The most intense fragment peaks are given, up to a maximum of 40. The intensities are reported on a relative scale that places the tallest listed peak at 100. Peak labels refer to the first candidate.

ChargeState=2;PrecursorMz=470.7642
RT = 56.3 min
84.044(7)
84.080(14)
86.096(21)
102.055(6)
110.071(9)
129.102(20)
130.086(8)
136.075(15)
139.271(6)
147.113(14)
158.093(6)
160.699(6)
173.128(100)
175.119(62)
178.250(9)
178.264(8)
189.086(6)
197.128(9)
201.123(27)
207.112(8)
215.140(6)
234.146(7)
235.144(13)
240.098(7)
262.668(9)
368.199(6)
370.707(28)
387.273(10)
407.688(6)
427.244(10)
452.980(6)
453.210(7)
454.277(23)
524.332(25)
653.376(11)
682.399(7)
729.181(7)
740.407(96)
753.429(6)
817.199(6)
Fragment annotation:
m/z 175.119: y1
m/z 387.273: y3
m/z 524.332: y4
m/z 262.668: y4^2+
m/z 653.376: y5
m/z 740.407: y6
m/z 370.707: y6^2+
m/z 201.123: b2
m/z 158.093: y1-NH3
m/z 173.128: a2
m/z 453.210: int SEHV
m/z 84.044: immonium E-H2O
m/z 86.096: immonium L/I
m/z 102.055: immonium E
m/z 110.071: immonium H
Best candidate: SISEHVLR
Conf.: 99%
PTMs: none; Formula: C40H69N13O13; Calculated monoisotopic mass: 939.5138 Da; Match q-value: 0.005

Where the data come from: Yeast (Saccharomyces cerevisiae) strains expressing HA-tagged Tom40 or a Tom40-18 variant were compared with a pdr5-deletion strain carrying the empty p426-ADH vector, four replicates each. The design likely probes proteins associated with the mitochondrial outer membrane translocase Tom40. Recorded for this sample: organism: Saccharomyces cerevisiae. Proteins were digested with trypsin. Fragmentation = HCD.